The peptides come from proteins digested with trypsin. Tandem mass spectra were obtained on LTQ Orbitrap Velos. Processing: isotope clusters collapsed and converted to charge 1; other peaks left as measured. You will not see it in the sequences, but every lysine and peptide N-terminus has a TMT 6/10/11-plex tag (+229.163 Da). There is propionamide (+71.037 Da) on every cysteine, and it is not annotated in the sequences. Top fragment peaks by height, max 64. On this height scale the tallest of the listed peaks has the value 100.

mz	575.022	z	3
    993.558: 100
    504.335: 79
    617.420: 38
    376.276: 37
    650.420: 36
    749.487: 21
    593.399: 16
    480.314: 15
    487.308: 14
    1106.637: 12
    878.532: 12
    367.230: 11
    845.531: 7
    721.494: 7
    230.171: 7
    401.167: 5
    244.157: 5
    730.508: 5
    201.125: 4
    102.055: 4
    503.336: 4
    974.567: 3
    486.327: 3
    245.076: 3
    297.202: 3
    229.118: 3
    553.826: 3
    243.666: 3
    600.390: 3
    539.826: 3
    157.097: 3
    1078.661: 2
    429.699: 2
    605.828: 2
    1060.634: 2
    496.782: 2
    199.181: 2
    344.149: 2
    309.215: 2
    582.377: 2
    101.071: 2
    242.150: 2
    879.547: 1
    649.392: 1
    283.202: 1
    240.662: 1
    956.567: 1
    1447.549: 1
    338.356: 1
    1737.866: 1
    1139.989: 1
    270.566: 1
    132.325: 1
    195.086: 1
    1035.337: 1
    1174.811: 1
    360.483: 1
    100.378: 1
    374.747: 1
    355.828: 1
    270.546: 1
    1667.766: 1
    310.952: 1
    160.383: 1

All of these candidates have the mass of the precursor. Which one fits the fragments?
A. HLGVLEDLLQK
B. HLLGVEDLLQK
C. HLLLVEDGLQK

The answer is B, HLLGVEDLLQK. Matching the b and y ions to the spectrum gives 15 for A, 18 for B and 11 for C.

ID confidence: 0.99
Fragment assignments: y1 +K at 376.276 | y2 +Q at 504.335 | y3 +L at 617.420 | y3(2+) at 309.215 | y4 +L at 730.508 | y5 +D at 845.531 | y6 +E at 974.567 | b1 +H at 367.230 | b2 +L at 480.314 | b2(2+) at 240.662 | b3 +L at 593.399 | b3(2+) at 297.202 | b4 +G at 650.420 | b5 +V at 749.487 | b6 +E at 878.532 | b7 +D at 993.558 | b8 +L at 1106.637 | b8(2+) at 553.826 | y2-H2O at 486.327 | y2-NH3 at 487.308 | y2-NH3(2+) at 244.157 | y3-NH3 at 600.390 | y6-H2O at 956.567 | a5 at 721.494 | GV internal at 157.097 | VE-CO internal at 201.125 | VE internal at 229.118 | LQ internal at 242.150 | ED internal at 245.076 | GVED internal at 401.167 | imm. Q at 101.071 | imm. E at 102.055 | tag ion at 230.171